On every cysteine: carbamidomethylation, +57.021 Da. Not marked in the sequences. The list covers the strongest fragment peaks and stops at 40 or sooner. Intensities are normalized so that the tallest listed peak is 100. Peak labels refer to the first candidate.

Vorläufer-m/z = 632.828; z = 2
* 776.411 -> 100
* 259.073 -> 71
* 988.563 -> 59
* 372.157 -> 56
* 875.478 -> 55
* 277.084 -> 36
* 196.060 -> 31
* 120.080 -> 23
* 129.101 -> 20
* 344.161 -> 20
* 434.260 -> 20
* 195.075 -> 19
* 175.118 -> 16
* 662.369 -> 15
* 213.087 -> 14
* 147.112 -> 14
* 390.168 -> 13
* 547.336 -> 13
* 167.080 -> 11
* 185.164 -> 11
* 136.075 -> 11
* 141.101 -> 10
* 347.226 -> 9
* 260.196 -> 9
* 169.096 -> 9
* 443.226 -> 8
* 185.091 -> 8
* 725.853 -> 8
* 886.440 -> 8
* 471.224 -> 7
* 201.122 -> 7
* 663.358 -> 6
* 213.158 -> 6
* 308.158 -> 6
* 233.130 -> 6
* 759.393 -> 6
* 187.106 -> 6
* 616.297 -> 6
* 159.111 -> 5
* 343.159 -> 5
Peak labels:
- y1 +K, 147.112
- y2 +L, 260.196
- y3 +S, 347.226
- y4 +S, 434.260
- y5 +I, 547.336
- y6 +D, 662.369
- y7 +N, 776.411
- y8 +V, 875.478
- y9 +L, 988.563
- b2 +EM[Oxidation], 277.084
- b3 +L, 390.168
- y1-H2O, 129.101
- b2-CH4SO, 213.087
- b2-H2O, 259.073
- b3-H2O, 372.157
- b4-H2O, 471.224
- internal LV-CO, 185.164
- internal IS, 201.122
- internal LV, 213.158
- internal NDI, 343.159
Possible identities:
* EM[Oxidation]LVNDISSLK (99%)
Modifications: oxidation on M2
Formula: C53H93N13O20S
Calculated monoisotopic mass: 1263.6381 Da
Backbone bonds with an ion: 9 of 10
Protein: E3 UFM1-protein ligase 1 homolog (ufl-1, Q17750)
Position in protein: 720-730

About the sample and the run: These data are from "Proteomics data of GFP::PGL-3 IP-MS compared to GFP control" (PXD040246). In terms of species, the sample is from Caenorhabditis elegans. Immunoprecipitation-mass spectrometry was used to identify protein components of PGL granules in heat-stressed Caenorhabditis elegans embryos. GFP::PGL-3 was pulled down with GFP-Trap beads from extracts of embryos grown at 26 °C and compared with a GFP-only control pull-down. Sample details: material: embryos; treatment: heat stress (26 °C); extract: GFP-Trap immunoprecipitation. The digesting enzyme was trypsin. Spectra were acquired by HCD fragmentation; the instrument was Orbitrap Exploris 480.